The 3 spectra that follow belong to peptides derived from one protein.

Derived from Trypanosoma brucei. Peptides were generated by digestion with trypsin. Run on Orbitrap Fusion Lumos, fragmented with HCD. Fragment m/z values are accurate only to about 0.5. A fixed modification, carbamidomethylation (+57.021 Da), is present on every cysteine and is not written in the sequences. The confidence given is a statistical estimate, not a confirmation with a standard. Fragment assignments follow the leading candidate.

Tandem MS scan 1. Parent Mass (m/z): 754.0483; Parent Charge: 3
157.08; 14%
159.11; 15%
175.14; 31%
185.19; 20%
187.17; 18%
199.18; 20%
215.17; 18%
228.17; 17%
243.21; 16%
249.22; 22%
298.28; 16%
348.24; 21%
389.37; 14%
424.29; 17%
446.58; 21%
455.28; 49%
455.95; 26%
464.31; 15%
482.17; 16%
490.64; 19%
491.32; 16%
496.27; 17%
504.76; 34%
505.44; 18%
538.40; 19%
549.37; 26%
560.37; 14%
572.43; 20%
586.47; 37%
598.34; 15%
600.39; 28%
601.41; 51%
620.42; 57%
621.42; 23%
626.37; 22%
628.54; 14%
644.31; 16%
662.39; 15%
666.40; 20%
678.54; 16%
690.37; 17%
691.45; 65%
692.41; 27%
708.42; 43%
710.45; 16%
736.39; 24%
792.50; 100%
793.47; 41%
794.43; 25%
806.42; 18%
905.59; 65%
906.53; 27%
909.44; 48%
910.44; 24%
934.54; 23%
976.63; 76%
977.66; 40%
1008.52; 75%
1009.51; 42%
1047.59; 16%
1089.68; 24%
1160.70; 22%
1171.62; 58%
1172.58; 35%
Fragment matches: 792.50 is y7; 976.63 is y9; 1008.52 is b9; 691.45 is y6; 905.59 is y8; 1171.62 is b10; 620.42 is y5; 455.28 is b8^2; 909.44 is b8; 1009.51 is b9 isotope; 793.47 is y7 isotope; 977.66 is y9 isotope; 586.47 is b10^2; 1172.58 is b10 isotope; 504.76 is b9^2; 175.14 is y1; 906.53 is y8 isotope; 692.41 is y6 isotope; 549.37 is y4; 910.44 is b8 isotope; 1089.68 is y10; 621.42 is y5 isotope; 666.40 is b6; 538.40 is b5; 424.29 is b4; 678.54 is b12^2; 159.11 is b2; 389.37 is y3
Ranked matches:
1. SAQHNQQDVYIALTAACTLR, probability 99%

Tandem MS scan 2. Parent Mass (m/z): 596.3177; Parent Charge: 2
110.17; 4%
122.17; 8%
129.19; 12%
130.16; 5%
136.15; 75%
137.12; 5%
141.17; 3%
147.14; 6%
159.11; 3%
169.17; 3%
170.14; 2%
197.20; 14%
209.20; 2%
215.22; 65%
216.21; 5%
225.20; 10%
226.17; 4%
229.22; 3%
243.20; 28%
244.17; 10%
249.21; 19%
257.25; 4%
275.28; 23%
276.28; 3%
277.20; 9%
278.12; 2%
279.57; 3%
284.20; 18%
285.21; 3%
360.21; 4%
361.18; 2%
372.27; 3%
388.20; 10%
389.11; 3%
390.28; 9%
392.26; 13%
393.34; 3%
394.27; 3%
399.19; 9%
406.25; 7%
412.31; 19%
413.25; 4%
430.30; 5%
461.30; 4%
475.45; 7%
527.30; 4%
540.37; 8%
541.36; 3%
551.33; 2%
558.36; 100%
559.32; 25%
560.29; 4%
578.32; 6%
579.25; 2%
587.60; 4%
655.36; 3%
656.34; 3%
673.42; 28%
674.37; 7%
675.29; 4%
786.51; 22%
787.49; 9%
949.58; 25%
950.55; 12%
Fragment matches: 558.36 is y5; 136.15 is immonium Y; 215.22 is a2; 673.42 is y6; 243.20 is b2; 949.58 is y8; 559.32 is y5 isotope; 275.28 is y2; 786.51 is y7; 129.19 is y1-H2O; 950.55 is y8 isotope; 388.20 is b3-H2O; 225.20 is b2-H2O; 390.28 is y3; 787.49 is y7 isotope; 540.37 is y5-H2O; 674.37 is y6 isotope; 475.45 is y8^2; 406.25 is b3; 147.14 is y1; 461.30 is y4; 257.25 is y2-H2O; 389.11 is b3-H2O isotope; 655.36 is y6-H2O; 372.27 is y3-H2O
Ranked matches:
1. ELYLDPADKK, probability 99%

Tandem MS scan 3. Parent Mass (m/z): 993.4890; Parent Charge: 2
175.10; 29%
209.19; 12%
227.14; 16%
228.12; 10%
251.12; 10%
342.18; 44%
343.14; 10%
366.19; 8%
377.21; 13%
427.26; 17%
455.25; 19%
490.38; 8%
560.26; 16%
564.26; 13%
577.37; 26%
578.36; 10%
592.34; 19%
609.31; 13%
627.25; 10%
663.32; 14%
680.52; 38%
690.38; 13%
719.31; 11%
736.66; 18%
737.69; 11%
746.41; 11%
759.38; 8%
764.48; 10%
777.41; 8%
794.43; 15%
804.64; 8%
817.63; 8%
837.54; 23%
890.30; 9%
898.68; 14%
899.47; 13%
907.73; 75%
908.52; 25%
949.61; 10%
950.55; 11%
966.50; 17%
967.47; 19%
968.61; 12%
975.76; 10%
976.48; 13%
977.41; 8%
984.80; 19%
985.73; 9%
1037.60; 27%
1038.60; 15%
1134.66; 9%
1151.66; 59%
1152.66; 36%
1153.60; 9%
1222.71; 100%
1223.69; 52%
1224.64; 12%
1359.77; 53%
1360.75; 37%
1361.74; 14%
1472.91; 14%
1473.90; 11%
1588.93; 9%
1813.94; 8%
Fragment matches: 1222.71 is y11; 907.73 is y16^2; 1151.66 is y10; 1359.77 is y12; 1223.69 is y11 isotope; 680.52 is y12^2; 1360.75 is y12 isotope; 1152.66 is y10 isotope; 175.10 is y1; 1037.60 is y9; 577.37 is y5; 837.54 is y7; 984.80 is p-H2O^2; 966.50 is y8; 560.26 is y5-NH3; 1038.60 is y9 isotope; 794.43 is y14^2; 898.68 is y16-H2O^2; 1472.91 is y13; 377.21 is y3; 690.38 is y6; 609.31 is b6-H2O; 746.41 is b7-H2O; 1473.90 is y13 isotope; 764.48 is b7; 578.36 is y5 isotope; 627.25 is b6; 1134.66 is y10-NH3; 1813.94 is y16; 817.63 is b8-H2O; 490.38 is y4
Ranked matches:
1. ATPEDLHANAEFISLSDR, probability 99%

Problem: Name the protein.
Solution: Acetyl-CoA carboxylase, putative (Tb08.10K10.720, Q57YR7).